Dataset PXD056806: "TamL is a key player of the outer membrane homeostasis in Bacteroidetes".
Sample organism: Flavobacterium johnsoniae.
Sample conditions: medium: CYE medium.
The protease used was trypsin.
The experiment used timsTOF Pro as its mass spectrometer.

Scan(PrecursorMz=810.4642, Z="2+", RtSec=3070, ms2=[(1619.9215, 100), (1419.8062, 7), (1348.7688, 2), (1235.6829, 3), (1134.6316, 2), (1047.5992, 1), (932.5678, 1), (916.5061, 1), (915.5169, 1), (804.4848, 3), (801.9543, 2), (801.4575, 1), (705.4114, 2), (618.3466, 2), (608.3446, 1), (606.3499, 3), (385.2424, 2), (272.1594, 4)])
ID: SIALTSDKVVTLSGTK
Assignment confidence: 0.99
Runners-up: -
Mods: none; Elemental formula: C70H126N18O25; Mass error: -0.2 ppm; Explained intensity: 98%; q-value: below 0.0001; Species: Flavobacterium johnsoniae
Marked peaks: b3 272.1594 | b4 385.2424 | y6 606.3499 | y12^2 618.3466 | y7 705.4114 | precursor-H2O^2 801.4575 | precursor-NH3^2 801.9543 | y8 804.4848 | b9 915.5169 | y9 932.5678 | y10 1047.5992 | y11 1134.6316 | y12 1235.6829 | y13 1348.7688 | y14 1419.8062 | precursor 1619.9215